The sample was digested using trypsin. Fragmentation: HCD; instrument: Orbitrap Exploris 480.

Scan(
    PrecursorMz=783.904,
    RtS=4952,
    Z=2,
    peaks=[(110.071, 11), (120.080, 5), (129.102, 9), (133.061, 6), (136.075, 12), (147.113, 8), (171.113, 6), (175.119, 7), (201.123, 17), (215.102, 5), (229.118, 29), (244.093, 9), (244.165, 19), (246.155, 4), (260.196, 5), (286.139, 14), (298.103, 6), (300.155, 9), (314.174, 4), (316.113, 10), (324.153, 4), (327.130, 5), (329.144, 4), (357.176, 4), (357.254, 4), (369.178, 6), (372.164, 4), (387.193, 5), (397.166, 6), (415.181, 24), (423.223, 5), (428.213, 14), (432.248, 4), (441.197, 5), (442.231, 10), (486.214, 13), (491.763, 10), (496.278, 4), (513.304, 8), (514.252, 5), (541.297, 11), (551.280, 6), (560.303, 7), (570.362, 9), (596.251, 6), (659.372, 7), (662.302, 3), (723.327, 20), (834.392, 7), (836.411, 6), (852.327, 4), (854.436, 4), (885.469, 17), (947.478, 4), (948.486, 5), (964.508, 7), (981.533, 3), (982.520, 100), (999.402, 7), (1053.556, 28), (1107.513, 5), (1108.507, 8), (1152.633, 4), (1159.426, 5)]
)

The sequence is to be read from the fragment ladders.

Converting the precursor at m/z 783.904 (2+) to neutral mass gives 1565.793 Da.

y series (read from the C-terminus; start 19.018, water plus a proton):
y1 147.113: +128.095 = K
y2 260.196: +113.083 = L/I
y4 432.248: +172.052 = perhaps D + G (order unknown)
y5 560.303: +128.055 = Q
y6 659.372: +99.069 = V
y8 885.469: +226.097 = perhaps E + P (order unknown)
y9 982.520: +97.051 = P
y10 1053.556: +71.036 = A
y11 1152.633: +99.077 = V
What is left from the last y ion to MH+: 414.17 = a gap of unknown composition

With a proton (1.007) as the starting point, the b ladder from the N-terminus reads:
b2 229.118: +228.111 = perhaps D + L/I, or E + V, or M + P (order unknown)
b3 300.155: +71.037 = A
b4 415.181: +115.026 = D
b5 514.252: +99.071 = V

What the steps support is [228.111]ADVAP[226.097]VQ[172.052]LK; they leave the rest open. Mass does not tell L from I, so L stands for either.

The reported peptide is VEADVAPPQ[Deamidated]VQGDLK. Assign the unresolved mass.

- VE: calculated 228.111, observed 228.111
- PQ[Deamidated]: calculated 226.095, observed 226.097
- GD: calculated 172.048, observed 172.052
Peptide mass: 1565.794 Da (calculated).

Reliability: secure
Labelled peaks:
m/z 982.520: y9+
m/z 229.118: b2+
m/z 1053.556: y10+
m/z 415.181: b4+
m/z 201.123: a2+
m/z 885.469: y8+
m/z 286.139: int ADV
m/z 316.113: int EAD
m/z 491.763: y9++
m/z 300.155: b3+
m/z 129.102: y1-H2O+
m/z 147.113: y1+
m/z 659.372: y6+
m/z 560.303: y5+
m/z 964.508: y9-H2O+
m/z 551.280: int PPQ[Deamidated]VQ
m/z 171.113: int VA
m/z 298.103: int EAD-H2O
m/z 260.196: y2+
m/z 514.252: b5+
m/z 215.102: int DV
m/z 423.223: int PPQ[Deamidated]V
m/z 357.176: int Q[Deamidated]VQ
m/z 1152.633: y11+
m/z 432.248: y4+
m/z 324.153: int PPQ[Deamidated]